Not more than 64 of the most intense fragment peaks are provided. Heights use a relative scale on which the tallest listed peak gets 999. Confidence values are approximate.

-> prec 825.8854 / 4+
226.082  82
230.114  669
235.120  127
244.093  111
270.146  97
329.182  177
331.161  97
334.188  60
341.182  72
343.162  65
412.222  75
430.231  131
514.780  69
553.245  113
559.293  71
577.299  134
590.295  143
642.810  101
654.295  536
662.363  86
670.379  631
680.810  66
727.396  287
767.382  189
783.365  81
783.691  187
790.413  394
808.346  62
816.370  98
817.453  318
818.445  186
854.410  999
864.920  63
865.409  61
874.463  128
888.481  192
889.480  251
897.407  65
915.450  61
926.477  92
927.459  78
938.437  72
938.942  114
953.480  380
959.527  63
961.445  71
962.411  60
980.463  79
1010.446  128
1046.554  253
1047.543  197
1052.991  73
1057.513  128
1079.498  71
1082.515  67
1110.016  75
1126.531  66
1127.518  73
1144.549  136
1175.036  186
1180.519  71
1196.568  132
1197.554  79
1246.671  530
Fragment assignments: 854.410 = y7, 230.114 = b2, 654.295 = y5, 790.413 = y7-CH4SO, 953.480 = y8, 889.480 = y8-CH4SO, 767.382 = y6, 783.691 = b20^3 iso1, 329.182 = b3, 590.295 = y5-CH4SO, 1144.549 = b10, 1196.568 = y10, 1057.513 = b9, 235.120 = internal PH, 938.942 = b16^2 iso1, 553.245 = y4, 244.093 = internal NE, 816.370 = b21^3, 926.477 = b8, 662.363 = b6, 226.082 = internal NE-H2O, 783.365 = b20^3, 1197.554 = y10 iso1, 1110.016 = b19^2, 1127.518 = b10-NH3, 1052.991 = b18^2, 938.437 = b16^2, 1082.515 = y9, 1126.531 = b10-H2O, 343.162 = internal NEV, 864.920 = b15^2, 865.409 = b15^2 iso1, 334.188 = internal VPH
Rank 1: TQVPHVYTMSPTKEEM(+15.99)TQNEVSITC(+57.02)M(+15.99)VK
Confidence in the match: near certain, 99%
Molecular formula: C138H226N36O49S4
Theoretical neutral mass: 3299.5182 Da
Neutral mass: 3299.512 Da

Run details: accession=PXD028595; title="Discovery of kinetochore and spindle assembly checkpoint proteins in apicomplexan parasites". Sample: Plasmodium berghei anka. Experimental condition: strain: ANKA; extract: immunoprecipitation (on-bead digest). The measurements were made on Q Exactive HF.